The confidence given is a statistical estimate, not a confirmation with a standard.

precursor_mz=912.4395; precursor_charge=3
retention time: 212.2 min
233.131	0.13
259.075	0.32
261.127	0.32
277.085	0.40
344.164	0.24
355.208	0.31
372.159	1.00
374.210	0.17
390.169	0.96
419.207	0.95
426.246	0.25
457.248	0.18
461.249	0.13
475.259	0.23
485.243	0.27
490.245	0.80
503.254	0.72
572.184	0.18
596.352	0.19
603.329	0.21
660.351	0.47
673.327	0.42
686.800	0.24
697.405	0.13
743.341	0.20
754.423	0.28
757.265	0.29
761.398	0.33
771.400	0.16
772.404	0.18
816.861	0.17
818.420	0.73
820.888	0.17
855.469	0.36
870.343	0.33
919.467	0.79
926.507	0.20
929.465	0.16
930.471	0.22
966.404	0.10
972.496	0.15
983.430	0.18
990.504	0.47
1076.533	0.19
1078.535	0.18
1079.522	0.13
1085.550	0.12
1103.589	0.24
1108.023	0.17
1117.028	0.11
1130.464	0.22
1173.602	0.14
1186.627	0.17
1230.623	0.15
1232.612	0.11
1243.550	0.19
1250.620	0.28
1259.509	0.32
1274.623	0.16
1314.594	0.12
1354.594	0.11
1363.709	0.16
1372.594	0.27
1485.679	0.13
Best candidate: EM(+15.99)LLPDDEDANIIMLATGTGIAPM(+31.99)R
How sure: 20%
Alternatives: EM(+15.99)LLPDDEDANIIM(+31.99)LATGTGIAPMR - 15%
Too few site-determining ions to place the modification firmly.
Observed mass: 2734.297 Da
Peak labels for the first candidate:
233.131	0.13 <?>
259.075	0.32 <b2-H2O>
261.127	0.32 <?>
277.085	0.40 <b2>
344.164	0.24 <?>
355.208	0.31 <?>
372.159	1.00 <b3-H2O>
374.210	0.17 <internal M(+15.99)LL>
390.169	0.96 <b3>
419.207	0.95 <?>
426.246	0.25 <?>
457.248	0.18 <?>
461.249	0.13 <?>
475.259	0.23 <a4>
485.243	0.27 <b4-H2O>
490.245	0.80 <?>
503.254	0.72 <b4>
572.184	0.18 <internal PDDED>
596.352	0.19 <?>
603.329	0.21 <?>
660.351	0.47 <?>
673.327	0.42 <?>
686.800	0.24 <?>
697.405	0.13 <?>
743.341	0.20 <?>
754.423	0.28 <?>
757.265	0.29 <?>
761.398	0.33 <?>
771.400	0.16 <?>
772.404	0.18 <?>
816.861	0.17 <?>
818.420	0.73 <?>
820.888	0.17 <?>
855.469	0.36 <?>
870.343	0.33 <?>
919.467	0.79 <?>
926.507	0.20 <?>
929.465	0.16 <?>
930.471	0.22 <?>
966.404	0.10 <?>
972.496	0.15 <?>
983.430	0.18 <?>
990.504	0.47 <?>
1076.533	0.19 <?>
1078.535	0.18 <?>
1079.522	0.13 <?>
1085.550	0.12 <?>
1103.589	0.24 <?>
1108.023	0.17 <y21-H2O^2+>
1117.028	0.11 <y21^2+>
1130.464	0.22 <?>
1173.602	0.14 <?>
1186.627	0.17 <?>
1230.623	0.15 <?>
1232.612	0.11 <y12-H2O>
1243.550	0.19 <?>
1250.620	0.28 <y12>
1259.509	0.32 <b11>
1274.623	0.16 <?>
1314.594	0.12 <?>
1354.594	0.11 <b12-H2O>
1363.709	0.16 <y13>
1372.594	0.27 <b12>
1485.679	0.13 <b13>

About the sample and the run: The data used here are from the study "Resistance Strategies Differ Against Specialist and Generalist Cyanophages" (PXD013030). The sample: organism: Synechococcus; treatment: cyanophage infection. Protease for the digest: trypsin. Instrument: Q Exactive; fragmentation: HCD.